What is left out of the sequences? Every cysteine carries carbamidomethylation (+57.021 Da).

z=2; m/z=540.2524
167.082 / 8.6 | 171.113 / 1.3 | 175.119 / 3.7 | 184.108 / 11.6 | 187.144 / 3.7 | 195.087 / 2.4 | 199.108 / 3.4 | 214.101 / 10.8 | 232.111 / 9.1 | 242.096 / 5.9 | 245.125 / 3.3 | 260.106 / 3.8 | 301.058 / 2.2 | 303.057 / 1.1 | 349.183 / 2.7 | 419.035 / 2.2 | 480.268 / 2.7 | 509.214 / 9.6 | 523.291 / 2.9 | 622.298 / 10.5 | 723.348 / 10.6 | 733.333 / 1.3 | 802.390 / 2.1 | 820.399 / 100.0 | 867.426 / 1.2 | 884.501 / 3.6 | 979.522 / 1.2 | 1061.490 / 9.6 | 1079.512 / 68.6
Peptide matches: {"QMPTLCSSR": "99%"}
Monoisotopic mass: 1078.4900 Da; Precursor mass error: +0.3 ppm; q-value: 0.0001; Protein match: Uncharacterized protein LOC113500689 isoform X1 (LOC113500689, A0A7E5WAZ4); Species: Trichoplusia ni; Residues the ladder does not order: Q1-M2
Fragment annotation: internal-PT-CO (171.113) | y1 (175.119) | internal-PT (199.108) | a2 (232.111) | b2-H2O (242.096) | y2-NH3 (245.125) | b2 (260.106) | y3 (349.183) | y4 (509.214) | y5 (622.298) | y6 (723.348) | y7-H2O (802.390) | y7 (820.399)

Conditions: The study covers Spodoptera frugiperda and Trichoplusia ni. Sample details: strain: High Five; material: cells; extract: tryptic peptides, high pH reversed-phase prefractionated; method: MaxQuant Andromeda peak list, HCD FTMS. Digestion: trypsin. These are deconvoluted peaks, so an ion of higher charge, the precursor included, can appear at its 1+ m/z.